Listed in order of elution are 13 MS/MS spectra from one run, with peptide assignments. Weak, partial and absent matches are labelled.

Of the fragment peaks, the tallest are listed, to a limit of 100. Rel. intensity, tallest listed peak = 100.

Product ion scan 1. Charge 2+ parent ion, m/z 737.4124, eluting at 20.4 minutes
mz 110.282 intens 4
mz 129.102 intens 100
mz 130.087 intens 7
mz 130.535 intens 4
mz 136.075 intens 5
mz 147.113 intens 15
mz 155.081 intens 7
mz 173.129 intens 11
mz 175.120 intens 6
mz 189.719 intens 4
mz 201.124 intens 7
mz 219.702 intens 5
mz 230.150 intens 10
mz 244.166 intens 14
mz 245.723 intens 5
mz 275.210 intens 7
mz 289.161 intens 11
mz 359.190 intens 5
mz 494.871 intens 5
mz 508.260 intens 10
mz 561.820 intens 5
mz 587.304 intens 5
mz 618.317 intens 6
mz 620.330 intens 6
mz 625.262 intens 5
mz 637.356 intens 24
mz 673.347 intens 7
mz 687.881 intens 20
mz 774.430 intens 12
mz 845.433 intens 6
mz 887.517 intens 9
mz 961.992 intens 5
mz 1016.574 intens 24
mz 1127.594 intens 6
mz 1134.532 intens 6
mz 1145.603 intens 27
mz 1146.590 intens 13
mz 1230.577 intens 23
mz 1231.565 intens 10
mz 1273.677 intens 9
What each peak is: 147.113 [y1+ +K], 275.210 [y2+ +K], 774.430 [y6+], 887.517 [y7+ +I], 1016.574 [y8+ +E], 1145.603 [y9+ +E], 1273.677 [y10+ +K], 637.356 [y10++], 687.881 [y11++ +T], 201.124 [b2+ +VT], 587.304 [b5+ +KEE], 129.102 [y1-H2O+], 130.087 [y1-NH3+], 1127.594 [y9-H2O+], 173.129 [a2+], 359.190 [internal TKE]
Match: VTKEEIEEQLKK
P(correct): 0.99
Not ruled out: none close

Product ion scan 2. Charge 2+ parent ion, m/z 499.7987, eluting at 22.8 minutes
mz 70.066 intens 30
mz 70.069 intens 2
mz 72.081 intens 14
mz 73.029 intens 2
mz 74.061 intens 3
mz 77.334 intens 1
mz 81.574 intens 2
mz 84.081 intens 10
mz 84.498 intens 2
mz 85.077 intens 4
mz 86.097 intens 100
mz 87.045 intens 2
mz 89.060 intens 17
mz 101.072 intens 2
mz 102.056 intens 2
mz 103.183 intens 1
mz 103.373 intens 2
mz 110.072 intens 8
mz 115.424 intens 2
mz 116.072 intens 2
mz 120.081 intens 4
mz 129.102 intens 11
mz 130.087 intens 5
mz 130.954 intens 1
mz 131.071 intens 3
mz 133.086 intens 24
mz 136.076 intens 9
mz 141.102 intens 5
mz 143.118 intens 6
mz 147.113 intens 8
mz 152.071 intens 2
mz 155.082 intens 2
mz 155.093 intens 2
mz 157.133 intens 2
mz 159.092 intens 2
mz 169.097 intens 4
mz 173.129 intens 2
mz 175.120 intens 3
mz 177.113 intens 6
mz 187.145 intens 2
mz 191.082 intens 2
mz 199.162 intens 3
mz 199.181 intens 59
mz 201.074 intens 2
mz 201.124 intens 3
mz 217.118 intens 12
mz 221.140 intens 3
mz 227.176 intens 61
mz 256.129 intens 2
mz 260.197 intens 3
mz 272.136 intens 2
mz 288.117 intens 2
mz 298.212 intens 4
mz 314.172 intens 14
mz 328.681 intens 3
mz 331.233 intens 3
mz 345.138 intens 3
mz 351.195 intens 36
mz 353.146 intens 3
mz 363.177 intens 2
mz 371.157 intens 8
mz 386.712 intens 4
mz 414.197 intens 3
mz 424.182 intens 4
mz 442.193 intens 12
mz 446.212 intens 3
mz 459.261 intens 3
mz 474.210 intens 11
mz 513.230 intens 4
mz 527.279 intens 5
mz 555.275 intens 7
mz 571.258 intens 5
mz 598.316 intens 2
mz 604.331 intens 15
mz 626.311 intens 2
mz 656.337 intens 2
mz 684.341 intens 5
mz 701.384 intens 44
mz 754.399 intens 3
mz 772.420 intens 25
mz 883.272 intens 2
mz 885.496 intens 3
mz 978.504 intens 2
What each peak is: 147.113 [y1+ +K], 260.197 [y2+ +I], 331.233 [y3+ +A], 604.331 [y6+ +GTD], 701.384 [y7+ +P], 351.195 [y7++], 772.420 [y8+ +A], 386.712 [y8++], 885.496 [y9+ +L], 227.176 [b2+ +LL], 298.212 [b3+ +A], 129.102 [y1-H2O+], 130.087 [y1-NH3+], 199.181 [a2+], 141.102 [internal AP-CO], 155.082 [internal PG], 169.097 [internal AP], 256.129 [internal PGT], 288.117 [internal TDA], 345.138 [internal GTDA], 371.157 [internal PGTD], 442.193 [internal PGTDA], 555.275 [internal PGTDAI], 70.066 [immonium P], 74.061 [immonium T], 84.081 [immonium K-NH3], 86.097 [immonium L/I]
Match: LLAPGTDAIK
P(correct): 0.99
Not ruled out: none close

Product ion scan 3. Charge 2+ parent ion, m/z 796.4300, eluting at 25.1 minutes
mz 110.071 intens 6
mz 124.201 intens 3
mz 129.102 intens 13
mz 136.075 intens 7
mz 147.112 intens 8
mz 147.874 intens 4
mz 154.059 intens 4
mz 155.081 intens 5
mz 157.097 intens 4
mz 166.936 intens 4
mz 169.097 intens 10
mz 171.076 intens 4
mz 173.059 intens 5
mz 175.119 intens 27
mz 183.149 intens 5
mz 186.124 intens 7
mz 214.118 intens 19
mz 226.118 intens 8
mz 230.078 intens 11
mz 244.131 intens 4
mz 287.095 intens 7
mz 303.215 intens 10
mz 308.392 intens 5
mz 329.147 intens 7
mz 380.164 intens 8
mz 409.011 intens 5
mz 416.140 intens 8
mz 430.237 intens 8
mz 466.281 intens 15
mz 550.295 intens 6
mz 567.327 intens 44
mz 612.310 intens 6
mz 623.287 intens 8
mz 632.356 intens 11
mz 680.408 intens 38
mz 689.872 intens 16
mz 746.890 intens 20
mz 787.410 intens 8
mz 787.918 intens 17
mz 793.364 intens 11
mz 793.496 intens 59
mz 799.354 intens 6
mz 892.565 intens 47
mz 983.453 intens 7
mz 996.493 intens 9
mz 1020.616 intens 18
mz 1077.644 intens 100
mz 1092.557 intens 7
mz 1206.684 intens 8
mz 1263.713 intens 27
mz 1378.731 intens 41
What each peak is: 175.119 [y1+ +R], 303.215 [y2+ +K], 466.281 [y3+ +Y], 567.327 [y4+ +T], 680.408 [y5+ +L], 793.496 [y6+ +L], 892.565 [y7+ +V], 1020.616 [y8+ +Q], 1077.644 [y9+ +G], 1206.684 [y10+ +E], 1263.713 [y11+ +G], 632.356 [y11++], 1378.731 [y12+ +D], 689.872 [y12++], 746.890 [y13++ +N], 214.118 [b2+ +VN], 329.147 [b3+ +D], 799.354 [b8+], 550.295 [y4-NH3+], 186.124 [a2+], 787.410 [prec-H2O++], 787.918 [prec-NH3++], 230.078 [internal ND], 416.140 [internal NDGE], 136.075 [immonium Y]
Match: VNDGEGQVLLTYKR
P(correct): 0.99
Not ruled out: none close

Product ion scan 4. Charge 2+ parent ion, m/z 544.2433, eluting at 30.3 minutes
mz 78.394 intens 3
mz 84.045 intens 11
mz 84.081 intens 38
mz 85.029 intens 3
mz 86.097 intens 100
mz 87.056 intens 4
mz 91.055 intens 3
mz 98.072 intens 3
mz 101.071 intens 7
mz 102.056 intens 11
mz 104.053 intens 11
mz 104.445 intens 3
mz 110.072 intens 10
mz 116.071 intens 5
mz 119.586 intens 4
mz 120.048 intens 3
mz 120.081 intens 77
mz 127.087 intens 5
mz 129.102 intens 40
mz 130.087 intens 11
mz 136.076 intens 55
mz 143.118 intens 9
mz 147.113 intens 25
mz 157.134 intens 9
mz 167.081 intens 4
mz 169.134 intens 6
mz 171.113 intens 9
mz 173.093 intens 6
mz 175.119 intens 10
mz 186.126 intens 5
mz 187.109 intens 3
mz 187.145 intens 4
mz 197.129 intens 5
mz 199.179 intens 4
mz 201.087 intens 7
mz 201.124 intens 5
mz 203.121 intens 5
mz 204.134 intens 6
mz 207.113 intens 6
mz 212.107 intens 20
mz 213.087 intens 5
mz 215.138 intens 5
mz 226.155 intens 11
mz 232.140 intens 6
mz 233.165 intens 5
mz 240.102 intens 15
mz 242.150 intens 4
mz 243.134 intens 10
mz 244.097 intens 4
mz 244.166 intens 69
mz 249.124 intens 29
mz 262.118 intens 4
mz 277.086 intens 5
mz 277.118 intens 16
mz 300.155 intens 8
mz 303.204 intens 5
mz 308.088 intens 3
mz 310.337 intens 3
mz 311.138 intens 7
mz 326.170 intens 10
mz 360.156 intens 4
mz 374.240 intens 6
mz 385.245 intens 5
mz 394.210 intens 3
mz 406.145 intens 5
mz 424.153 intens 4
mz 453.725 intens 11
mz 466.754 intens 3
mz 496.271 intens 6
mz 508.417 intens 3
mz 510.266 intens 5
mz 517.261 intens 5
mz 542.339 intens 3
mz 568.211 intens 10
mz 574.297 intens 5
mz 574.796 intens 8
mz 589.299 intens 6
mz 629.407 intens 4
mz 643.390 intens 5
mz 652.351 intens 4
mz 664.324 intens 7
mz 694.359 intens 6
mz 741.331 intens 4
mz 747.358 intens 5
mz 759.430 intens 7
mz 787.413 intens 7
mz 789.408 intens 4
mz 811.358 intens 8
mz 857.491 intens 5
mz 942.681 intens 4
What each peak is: 147.113 [y1+ +K], 244.166 [y2+ +P], 517.261 [y5+ +GTD], 664.324 [y6+ +F], 811.358 [y7+ +M(+15.99)], 277.118 [b2+ +FE], 424.153 [b3+ +M(+15.99)], 129.102 [y1-H2O+], 130.087 [y1-NH3+], 226.155 [y2-H2O+], 360.156 [b3-CH4SO+], 406.145 [b3-H2O+], 249.124 [a2+], 84.045 [immonium E-H2O], 84.081 [immonium K-NH3], 102.056 [immonium E], 104.053 [immonium M], 120.081 [immonium F]
Match: FEM(+15.99)FGTDPK
P(correct): 0.99
Not ruled out: none close

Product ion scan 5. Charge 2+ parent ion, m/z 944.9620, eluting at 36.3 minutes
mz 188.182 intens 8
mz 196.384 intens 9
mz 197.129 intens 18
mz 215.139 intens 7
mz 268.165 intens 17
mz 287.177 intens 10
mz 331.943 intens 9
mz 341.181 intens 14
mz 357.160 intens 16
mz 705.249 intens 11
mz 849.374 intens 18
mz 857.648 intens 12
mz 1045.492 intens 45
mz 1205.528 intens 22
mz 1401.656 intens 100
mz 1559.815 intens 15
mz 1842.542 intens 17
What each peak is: 849.374 [y8+], 1045.492 [y10+ +PV], 1205.528 [y11+ +C(+57.02)], 1401.656 [y13+ +PV], 215.139 [b2+ +IT], 197.129 [b2-H2O+], 268.165 [b3-H2O+], 357.160 [internal PVC(+57.02)]
Match: ITATTPVC(+57.02)PVAAMENADK
P(correct): 0.90
Not ruled out: none close

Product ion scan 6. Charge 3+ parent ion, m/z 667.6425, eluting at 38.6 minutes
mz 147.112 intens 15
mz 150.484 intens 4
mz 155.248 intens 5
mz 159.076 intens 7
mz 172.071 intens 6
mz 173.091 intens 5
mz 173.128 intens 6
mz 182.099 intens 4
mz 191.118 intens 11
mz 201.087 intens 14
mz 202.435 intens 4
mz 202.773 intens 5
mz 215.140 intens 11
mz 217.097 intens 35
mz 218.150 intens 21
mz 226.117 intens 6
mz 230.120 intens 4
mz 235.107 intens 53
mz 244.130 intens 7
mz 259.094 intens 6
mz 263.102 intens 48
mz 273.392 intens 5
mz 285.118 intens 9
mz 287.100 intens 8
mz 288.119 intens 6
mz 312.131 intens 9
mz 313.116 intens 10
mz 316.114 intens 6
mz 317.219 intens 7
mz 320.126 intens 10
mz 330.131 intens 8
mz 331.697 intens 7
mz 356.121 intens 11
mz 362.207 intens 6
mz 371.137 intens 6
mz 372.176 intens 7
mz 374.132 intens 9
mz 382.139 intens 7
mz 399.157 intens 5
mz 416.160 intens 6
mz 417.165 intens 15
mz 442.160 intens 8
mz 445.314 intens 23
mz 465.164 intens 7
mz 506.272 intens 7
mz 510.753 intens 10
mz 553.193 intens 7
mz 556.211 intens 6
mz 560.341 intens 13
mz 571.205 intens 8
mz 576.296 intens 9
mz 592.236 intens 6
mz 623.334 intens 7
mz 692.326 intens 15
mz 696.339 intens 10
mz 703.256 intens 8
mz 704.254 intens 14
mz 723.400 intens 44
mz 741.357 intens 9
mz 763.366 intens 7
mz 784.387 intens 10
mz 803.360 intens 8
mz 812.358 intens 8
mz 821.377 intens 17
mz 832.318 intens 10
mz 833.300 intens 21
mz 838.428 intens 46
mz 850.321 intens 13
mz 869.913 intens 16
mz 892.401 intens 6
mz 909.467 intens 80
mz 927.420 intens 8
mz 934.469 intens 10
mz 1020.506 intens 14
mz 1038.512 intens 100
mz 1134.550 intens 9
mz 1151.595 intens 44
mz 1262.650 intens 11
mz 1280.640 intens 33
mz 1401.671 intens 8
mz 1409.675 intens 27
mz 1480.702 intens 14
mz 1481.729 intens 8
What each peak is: 147.112 [y1+ +K], 218.150 [y2+ +A], 317.219 [y3+ +V], 445.314 [y4+ +K], 560.341 [y5+ +D], 723.400 [y6+ +Y], 362.207 [y6++], 838.428 [y7+ +D], 909.467 [y8+ +A], 1038.512 [y9+ +E], 1151.595 [y10+ +I], 576.296 [y10++], 1280.640 [y11+ +E], 1409.675 [y12+ +E], 1480.702 [y13+ +A], 784.387 [y14++ +S], 869.913 [y16++ +GN], 927.420 [y17++ +D], 263.102 [b2+ +FD], 320.126 [b3+ +G], 592.236 [b6+ +NSA], 850.321 [b8+ +EE], 892.401 [b16++], 1020.506 [y9-H2O+], 510.753 [y9-H2O++], 1134.550 [y10-NH3+], 1262.650 [y11-H2O+], 696.339 [y12-H2O++], 416.160 [b4-H2O+], 703.256 [b7-H2O+], 704.254 [b7-NH3+], 832.318 [b8-H2O+], 833.300 [b8-NH3+], 235.107 [a2+], 159.076 [internal SA], 172.071 [internal GN], 173.091 [internal AE-CO], 201.087 [internal AE], 244.130 [internal DK], 259.094 [internal EE], 287.100 [internal DGN], 288.119 [internal SAE], 316.114 [internal EAD], 330.131 [internal AEE], 372.176 [internal EEI], 374.132 [internal DGNS], 417.165 [internal SAEE], 465.164 [internal ADYD]
Match: FDGNSAEEIEADYDKVAK
P(correct): 0.99
Not ruled out: none close

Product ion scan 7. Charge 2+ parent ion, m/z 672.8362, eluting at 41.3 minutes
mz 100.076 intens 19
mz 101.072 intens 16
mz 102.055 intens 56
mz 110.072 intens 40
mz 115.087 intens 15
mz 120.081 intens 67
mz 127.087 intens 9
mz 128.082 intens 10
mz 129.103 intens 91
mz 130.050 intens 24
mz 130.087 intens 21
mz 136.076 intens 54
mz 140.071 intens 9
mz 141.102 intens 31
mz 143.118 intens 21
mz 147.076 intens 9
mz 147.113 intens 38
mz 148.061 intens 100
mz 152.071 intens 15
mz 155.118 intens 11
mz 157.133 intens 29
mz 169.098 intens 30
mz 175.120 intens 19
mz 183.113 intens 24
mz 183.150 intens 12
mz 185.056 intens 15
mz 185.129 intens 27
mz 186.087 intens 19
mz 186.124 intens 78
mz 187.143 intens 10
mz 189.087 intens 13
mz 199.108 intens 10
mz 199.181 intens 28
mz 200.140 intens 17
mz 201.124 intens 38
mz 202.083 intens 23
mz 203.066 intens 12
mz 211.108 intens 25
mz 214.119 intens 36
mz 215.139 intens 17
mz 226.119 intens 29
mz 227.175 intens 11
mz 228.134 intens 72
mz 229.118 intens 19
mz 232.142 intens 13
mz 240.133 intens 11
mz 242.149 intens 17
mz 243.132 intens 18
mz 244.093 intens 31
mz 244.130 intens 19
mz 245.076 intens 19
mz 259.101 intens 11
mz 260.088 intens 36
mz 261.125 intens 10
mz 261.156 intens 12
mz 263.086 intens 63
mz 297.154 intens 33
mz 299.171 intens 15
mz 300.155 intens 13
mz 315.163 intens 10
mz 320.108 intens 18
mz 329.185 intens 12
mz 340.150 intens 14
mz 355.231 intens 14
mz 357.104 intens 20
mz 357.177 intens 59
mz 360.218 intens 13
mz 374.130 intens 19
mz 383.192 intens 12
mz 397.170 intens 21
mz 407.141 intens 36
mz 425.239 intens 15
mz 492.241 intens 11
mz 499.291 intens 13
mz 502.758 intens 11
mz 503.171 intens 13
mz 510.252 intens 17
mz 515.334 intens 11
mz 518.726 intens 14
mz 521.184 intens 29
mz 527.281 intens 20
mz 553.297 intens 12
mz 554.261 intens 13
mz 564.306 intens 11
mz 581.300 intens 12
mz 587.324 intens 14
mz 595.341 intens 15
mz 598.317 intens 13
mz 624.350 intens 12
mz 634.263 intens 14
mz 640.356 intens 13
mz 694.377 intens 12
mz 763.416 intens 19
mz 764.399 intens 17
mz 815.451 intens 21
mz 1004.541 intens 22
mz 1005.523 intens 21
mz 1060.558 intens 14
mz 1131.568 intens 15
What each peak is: 148.061 [y1+ +E], 263.086 [y2+ +D], 320.108 [y3+ +G], 407.141 [y4+ +S], 521.184 [y5+ +N], 634.263 [y6+ +L], 228.134 [b2+ +LN], 357.177 [b3+ +E], 527.281 [b5+ +LG], 130.050 [y1-H2O+], 245.076 [y2-H2O+], 503.171 [y5-H2O+], 211.108 [b2-NH3+], 340.150 [b3-NH3+], 510.252 [b5-NH3+], 694.377 [b7-NH3+], 200.140 [a2+], 329.185 [a3+], 499.291 [a5+], 242.149 [internal GLA], 260.088 [internal SGD], 297.154 [internal LNS-H2O], 299.171 [internal ALN], 300.155 [internal ELG], 315.163 [internal LNS], 355.231 [internal LGLA], 374.130 [internal NSGD], 102.055 [immonium E]
Match: LNELGLALNSGDE
P(correct): 0.99
Not ruled out: none close

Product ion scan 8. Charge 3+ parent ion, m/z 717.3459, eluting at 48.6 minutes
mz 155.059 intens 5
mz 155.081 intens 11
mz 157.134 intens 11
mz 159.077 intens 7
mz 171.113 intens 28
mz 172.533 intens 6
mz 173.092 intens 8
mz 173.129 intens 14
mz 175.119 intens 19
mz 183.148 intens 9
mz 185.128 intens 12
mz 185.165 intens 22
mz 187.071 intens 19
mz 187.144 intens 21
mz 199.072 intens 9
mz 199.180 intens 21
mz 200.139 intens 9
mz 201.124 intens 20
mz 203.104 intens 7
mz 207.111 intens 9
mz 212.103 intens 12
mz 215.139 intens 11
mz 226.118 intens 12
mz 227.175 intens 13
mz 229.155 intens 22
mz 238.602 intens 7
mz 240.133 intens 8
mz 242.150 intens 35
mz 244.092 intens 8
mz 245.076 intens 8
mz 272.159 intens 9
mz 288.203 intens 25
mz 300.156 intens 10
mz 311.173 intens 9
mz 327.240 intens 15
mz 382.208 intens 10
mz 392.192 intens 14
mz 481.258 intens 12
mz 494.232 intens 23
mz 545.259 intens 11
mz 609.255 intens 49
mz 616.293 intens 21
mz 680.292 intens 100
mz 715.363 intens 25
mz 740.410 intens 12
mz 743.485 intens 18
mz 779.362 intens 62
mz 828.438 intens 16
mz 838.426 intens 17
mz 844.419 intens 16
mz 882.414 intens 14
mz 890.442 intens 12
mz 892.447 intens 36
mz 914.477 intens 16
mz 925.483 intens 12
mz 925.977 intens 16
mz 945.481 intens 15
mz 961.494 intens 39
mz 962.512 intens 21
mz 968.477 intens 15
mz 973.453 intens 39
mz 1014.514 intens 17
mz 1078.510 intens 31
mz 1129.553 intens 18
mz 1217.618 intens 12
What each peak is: 212.103 [y3++ +M(+15.99)EK], 494.232 [y4+ +A], 609.255 [y5+ +D], 680.292 [y6+ +A], 779.362 [y7+ +V], 892.447 [y8+ +L], 1078.510 [y10+ +GE], 171.113 [b2+ +VA], 242.150 [b3+ +A], 715.363 [b8+], 844.419 [b9+ +E], 973.453 [b10+ +E], 1129.553 [b12+ +VG], 545.259 [y5-CH4SO+], 616.293 [y6-CH4SO+], 1014.514 [y10-CH4SO+], 272.159 [internal AIS], 300.156 [internal GEL]
Match: VAAISASDEEVGELVADAM(+15.99)EK
P(correct): 0.99
Not ruled out: none close

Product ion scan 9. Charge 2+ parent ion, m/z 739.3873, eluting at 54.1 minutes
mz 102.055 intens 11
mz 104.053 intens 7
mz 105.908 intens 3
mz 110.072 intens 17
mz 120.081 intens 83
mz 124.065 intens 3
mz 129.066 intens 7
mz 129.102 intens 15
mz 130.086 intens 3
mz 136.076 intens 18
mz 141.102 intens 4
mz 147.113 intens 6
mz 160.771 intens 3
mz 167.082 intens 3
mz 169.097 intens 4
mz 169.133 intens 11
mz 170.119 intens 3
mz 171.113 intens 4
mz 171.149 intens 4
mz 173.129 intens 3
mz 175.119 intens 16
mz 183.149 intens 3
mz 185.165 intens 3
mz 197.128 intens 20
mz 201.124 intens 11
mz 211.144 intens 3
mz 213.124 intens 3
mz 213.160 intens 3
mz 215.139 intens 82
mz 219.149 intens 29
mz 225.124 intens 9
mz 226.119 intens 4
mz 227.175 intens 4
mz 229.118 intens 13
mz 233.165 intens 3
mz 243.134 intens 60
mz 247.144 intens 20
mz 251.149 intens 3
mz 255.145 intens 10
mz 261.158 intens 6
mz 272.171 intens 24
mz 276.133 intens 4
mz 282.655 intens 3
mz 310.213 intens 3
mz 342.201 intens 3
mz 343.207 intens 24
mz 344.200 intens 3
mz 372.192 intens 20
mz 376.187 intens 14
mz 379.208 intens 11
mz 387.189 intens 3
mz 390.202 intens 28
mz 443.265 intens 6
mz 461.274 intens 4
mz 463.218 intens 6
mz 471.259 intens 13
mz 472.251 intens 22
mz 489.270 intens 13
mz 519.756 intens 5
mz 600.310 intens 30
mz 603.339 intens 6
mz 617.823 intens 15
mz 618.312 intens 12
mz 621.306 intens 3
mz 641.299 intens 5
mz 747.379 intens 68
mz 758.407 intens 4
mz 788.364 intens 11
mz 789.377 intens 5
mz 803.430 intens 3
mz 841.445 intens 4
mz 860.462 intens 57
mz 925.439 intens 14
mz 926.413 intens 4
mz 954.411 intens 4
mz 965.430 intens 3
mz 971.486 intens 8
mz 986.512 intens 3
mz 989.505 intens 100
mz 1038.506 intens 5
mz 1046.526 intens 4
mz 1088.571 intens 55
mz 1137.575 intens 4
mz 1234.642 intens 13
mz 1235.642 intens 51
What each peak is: 175.119 [y1+ +R], 272.171 [y2+ +P], 343.207 [y3+ +A], 472.251 [y4+ +E], 600.310 [y5+ +Q], 747.379 [y6+ +F], 860.462 [y7+ +L], 989.505 [y8+ +E], 1088.571 [y9+ +V], 1235.642 [y10+ +F], 243.134 [b2+ +EI], 390.202 [b3+ +F], 489.270 [b4+ +V], 618.312 [b5+ +E], 255.145 [y2-NH3+], 971.486 [y8-H2O+], 225.124 [b2-H2O+], 372.192 [b3-H2O+], 471.259 [b4-H2O+], 102.055 [a1+], 215.139 [a2+], 461.274 [a4+], 141.102 [internal AP-CO], 169.097 [internal AP], 201.124 [internal VE-CO], 219.149 [internal FV-CO], 229.118 [internal VE], 233.165 [internal IF-CO], 247.144 [internal FV], 261.158 [internal IF], 276.133 [internal FQ], 342.201 [internal VEL], 376.187 [internal FVE], 120.081 [immonium F]
Match: EIFVELFQEAPR
P(correct): 0.99
Not ruled out: none close

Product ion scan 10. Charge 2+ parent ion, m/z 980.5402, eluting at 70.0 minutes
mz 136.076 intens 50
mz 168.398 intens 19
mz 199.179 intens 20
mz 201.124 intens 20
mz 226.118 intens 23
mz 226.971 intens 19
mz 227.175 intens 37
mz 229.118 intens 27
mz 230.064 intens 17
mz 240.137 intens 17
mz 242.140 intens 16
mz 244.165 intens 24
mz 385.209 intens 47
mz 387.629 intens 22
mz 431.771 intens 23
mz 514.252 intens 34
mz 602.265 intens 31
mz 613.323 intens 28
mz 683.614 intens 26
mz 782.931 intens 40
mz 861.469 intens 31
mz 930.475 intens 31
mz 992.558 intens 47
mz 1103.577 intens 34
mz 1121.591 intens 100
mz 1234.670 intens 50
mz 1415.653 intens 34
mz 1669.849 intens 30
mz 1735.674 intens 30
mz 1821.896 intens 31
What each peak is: 992.558 [y9+], 1121.591 [y10+ +E], 1234.670 [y11+ +L], 385.209 [b4+], 613.323 [b6+ +LD], 1103.577 [y10-H2O+]
Match: VGIDLDLLEAIAKEEGFK
P(correct): 0.90
Not ruled out: none close

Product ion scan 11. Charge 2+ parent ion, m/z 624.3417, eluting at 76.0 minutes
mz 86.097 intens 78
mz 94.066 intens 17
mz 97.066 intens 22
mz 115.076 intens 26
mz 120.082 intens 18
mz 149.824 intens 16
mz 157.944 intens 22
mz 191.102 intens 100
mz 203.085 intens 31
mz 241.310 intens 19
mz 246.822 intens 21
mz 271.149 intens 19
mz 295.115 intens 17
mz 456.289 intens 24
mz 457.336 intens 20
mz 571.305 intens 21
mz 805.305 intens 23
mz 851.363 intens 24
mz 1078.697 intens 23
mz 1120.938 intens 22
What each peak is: 191.102 [y2+ +TA], 203.085 [b2+ +MA], 86.097 [immonium L/I]
Match: MALIMDLLGVTA
P(correct): 0.60
Not ruled out: none close

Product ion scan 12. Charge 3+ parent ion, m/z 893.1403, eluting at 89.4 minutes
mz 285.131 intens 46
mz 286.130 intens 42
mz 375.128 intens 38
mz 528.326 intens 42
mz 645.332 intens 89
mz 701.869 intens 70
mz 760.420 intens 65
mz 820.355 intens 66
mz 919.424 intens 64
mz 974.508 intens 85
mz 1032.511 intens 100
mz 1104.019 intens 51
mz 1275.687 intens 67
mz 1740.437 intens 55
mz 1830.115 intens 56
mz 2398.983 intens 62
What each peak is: 760.420 [y8+], 974.508 [y10+ +VD], 1275.687 [y13+ +TSI], 820.355 [b7+], 919.424 [b8+ +V], 1032.511 [b9+ +I], 645.332 [b11++ +KE], 701.869 [b12++ +I]
Match: SGRQFEDVIKEITSIVDGAISGEVK
P(correct): 0.90
Not ruled out: none close

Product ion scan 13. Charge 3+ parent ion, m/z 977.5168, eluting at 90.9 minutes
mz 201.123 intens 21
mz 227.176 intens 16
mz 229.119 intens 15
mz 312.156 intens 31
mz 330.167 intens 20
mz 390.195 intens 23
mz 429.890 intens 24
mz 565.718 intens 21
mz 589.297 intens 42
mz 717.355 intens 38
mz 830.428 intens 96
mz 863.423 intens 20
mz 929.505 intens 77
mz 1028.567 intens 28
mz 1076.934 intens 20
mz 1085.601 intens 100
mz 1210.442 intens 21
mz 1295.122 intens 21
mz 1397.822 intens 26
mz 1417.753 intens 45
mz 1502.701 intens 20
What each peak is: 390.195 [y3+ +NEK], 589.297 [y5+ +AQ], 717.355 [y6+ +Q], 830.428 [y7+ +I], 929.505 [y8+ +V], 1028.567 [y9+ +V], 1085.601 [y10+ +G], 229.119 [b2+ +DI], 330.167 [b3+ +T], 1417.753 [b12+], 312.156 [b3-H2O+], 201.123 [a2+]
Match: DITIFSEELKQIGEELGVVIQAQNEK
P(correct): 0.90
Not ruled out: none close

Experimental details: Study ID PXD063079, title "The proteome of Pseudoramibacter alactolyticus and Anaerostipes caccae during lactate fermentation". The study covers Anaerostipes caccae and Pseudoramibacter alactolyticus. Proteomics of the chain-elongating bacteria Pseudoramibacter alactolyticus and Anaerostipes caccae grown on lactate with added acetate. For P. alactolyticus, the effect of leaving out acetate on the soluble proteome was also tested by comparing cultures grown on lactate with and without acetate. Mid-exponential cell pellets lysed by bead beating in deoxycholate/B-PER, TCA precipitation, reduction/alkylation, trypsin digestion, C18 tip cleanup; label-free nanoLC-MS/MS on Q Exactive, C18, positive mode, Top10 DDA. Proteins were proteolysed with trypsin. Data were collected with HCD fragmentation on Q Exactive.